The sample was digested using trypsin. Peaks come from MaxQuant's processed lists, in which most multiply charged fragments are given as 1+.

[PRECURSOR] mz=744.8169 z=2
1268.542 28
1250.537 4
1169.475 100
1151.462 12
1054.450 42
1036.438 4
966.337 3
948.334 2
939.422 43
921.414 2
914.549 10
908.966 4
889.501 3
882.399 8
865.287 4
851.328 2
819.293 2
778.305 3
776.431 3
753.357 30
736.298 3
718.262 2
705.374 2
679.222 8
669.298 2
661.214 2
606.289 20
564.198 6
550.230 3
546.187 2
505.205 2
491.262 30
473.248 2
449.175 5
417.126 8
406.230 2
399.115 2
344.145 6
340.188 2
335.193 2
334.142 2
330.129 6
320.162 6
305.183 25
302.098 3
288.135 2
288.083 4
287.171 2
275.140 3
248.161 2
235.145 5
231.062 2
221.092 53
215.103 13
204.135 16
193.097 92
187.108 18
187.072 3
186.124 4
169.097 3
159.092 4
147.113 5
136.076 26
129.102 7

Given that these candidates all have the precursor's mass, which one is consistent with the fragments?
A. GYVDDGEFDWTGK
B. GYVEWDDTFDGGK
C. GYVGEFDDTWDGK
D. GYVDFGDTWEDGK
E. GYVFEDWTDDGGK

A, namely GYVDDGEFDWTGK. Matched b and y ions per candidate: 13 for A, 6 for B, 7 for C, 7 for D and 6 for E.

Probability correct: 99%
Matched peaks:
147.113 → y1
204.135 → y2
305.183 → y3
491.262 → y4
606.289 → y5
753.357 → y6
882.399 → y7
939.422 → y8
1054.450 → y9
1169.475 → y10
1268.542 → y11
221.092 → b2
320.162 → b3
129.102 → y1-18
186.124 → y2-18
187.108 → y2-17
287.171 → y3-18
473.248 → y4-18
921.414 → y8-18
1036.438 → y9-18
1151.462 → y10-18
1250.537 → y11-18
718.262 → b7-18
193.097 → a2
736.298 → parent-17^2
187.072 → internal GE
215.103 → internal VD
231.062 → internal DD
288.083 → internal DDG
288.135 → internal WT
302.098 → internal DGE
330.129 → internal VDD
334.142 → internal GEF
417.126 → internal DDGE
550.230 → internal FDWT
136.076 → immonium Y
159.092 → immonium W